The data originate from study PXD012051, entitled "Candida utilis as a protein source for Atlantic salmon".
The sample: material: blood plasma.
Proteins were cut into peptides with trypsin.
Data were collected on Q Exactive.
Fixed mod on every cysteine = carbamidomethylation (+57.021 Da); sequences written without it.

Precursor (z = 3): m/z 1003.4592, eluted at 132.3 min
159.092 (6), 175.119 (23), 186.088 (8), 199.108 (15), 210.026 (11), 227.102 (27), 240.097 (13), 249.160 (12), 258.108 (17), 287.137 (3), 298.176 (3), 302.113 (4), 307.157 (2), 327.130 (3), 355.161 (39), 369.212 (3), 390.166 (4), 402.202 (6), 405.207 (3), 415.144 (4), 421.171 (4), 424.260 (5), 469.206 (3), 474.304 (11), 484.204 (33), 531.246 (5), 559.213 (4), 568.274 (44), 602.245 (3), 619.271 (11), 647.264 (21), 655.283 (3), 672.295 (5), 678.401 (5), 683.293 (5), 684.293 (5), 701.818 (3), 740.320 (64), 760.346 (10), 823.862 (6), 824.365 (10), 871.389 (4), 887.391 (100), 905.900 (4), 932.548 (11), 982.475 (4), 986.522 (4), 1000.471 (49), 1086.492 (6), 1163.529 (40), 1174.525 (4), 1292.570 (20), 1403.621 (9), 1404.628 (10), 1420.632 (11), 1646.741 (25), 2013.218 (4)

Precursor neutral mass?
3007.356 Da, found by subtracting 1.00728 from the m/z and multiplying the difference by 3.

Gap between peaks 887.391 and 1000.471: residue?
The step is 113.080; leucine or isoleucine (L/I) has residue mass 113.084 and matches it.

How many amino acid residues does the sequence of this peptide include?
Number of residues: 25.

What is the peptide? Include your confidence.
1. GQASAQEWDILYPEQEYIFGDYTER [99%]

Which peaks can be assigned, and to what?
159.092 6 immonium W
175.119 23 y1+
186.088 8 b2+
199.108 15 internal PE-CO
210.026 11 ?
227.102 27 internal PE
240.097 13 b3-NH3+
249.160 12 ?
258.108 17 internal QE
287.137 3 y2-NH3+
298.176 3 ?
302.113 4 internal WD
307.157 2 ?
327.130 3 b4-NH3+
355.161 39 internal PEQ
369.212 3 ?
390.166 4 internal YPE
402.202 6 ?
405.207 3 y3+
415.144 4 ?
421.171 4 internal QEY
424.260 5 ?
469.206 3 ?
474.304 11 ?
484.204 33 internal PEQE
531.246 5 ?
559.213 4 internal QEWD
568.274 44 y4+
602.245 3 ?
619.271 11 ?
647.264 21 internal PEQEY
655.283 3 ?
672.295 5 b7+
678.401 5 ?
683.293 5 y5+
684.293 5 ?
701.818 3 y11-H2O++
740.320 64 y6+
760.346 10 internal PEQEYI
823.862 6 y13++
824.365 10 y13++ isotope
871.389 4 ?
887.391 100 y7+
905.900 4 ?
932.548 11 ?
982.475 4 y8-H2O+
986.522 4 ?
1000.471 49 y8+
1086.492 6 b10+
1163.529 40 y9+
1174.525 4 ?
1292.570 20 y10+
1403.621 9 y11-NH3+
1404.628 10 y11-NH3+ isotope
1420.632 11 y11+
1646.741 25 y13+
2013.218 4 ?

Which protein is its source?
Inter-alpha-trypsin inhibitor heavy chain H3 (LOC106582936, A0A1S3P3C3), residues 552 to 576.

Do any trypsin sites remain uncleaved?
No, none.